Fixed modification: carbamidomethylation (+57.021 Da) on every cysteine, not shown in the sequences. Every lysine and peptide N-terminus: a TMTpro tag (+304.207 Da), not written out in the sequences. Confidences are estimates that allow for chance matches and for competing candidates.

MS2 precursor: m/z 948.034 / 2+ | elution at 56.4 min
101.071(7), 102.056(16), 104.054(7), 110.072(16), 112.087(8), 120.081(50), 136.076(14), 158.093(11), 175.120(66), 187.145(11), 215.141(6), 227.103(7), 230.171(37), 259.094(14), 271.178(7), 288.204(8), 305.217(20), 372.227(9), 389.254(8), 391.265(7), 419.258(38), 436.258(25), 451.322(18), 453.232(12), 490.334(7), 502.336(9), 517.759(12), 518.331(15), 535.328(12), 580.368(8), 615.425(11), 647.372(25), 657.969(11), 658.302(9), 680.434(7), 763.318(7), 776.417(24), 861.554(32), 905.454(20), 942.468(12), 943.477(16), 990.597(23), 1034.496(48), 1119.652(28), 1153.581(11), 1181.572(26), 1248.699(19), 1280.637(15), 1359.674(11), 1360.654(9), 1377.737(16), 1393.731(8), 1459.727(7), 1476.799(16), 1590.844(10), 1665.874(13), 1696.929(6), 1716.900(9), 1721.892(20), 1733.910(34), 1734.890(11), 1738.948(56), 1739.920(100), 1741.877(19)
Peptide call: NVEEEEFVLLTLR
Confidence in the match: firm
Runners-up: none found
PTMs: only the fixed ones
Theoretical neutral mass: 1894.0372 Da
From protein: Interleukin-1 receptor accessory protein (Il1rap, Q61730)
Taxon: Mus musculus
Measured neutral mass: 1894.053 Da
Stretches of unproven order: none
What each peak is:
175.120 y1
288.204 y2
389.254 y3
502.336 y4
615.425 y5
861.554 y7
990.597 y8
1119.652 y9
1248.699 y10
1377.737 y11
1476.799 y12
419.258 b1
518.331 b2
647.372 b3
776.417 b4
905.454 b5
1034.496 b6
1181.572 b7
1280.637 b8
1393.731 b9
158.093 y1-NH3
271.178 y2-NH3
372.227 y3-NH3
1590.844 b11-NH3
391.265 a1
490.334 a2
1153.581 a7
187.145 int. LT-CO
215.141 int. LT
259.094 int. EE
102.056 imm(E)
112.087 imm(R-NH3)
120.081 imm(F)
305.217 intact tag

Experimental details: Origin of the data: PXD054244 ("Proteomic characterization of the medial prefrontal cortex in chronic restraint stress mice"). Sample origin: Mus musculus. Recorded for this sample: material: medial prefrontal cortex. Peptides were generated by digestion with trypsin. The instrument was Orbitrap Fusion Lumos.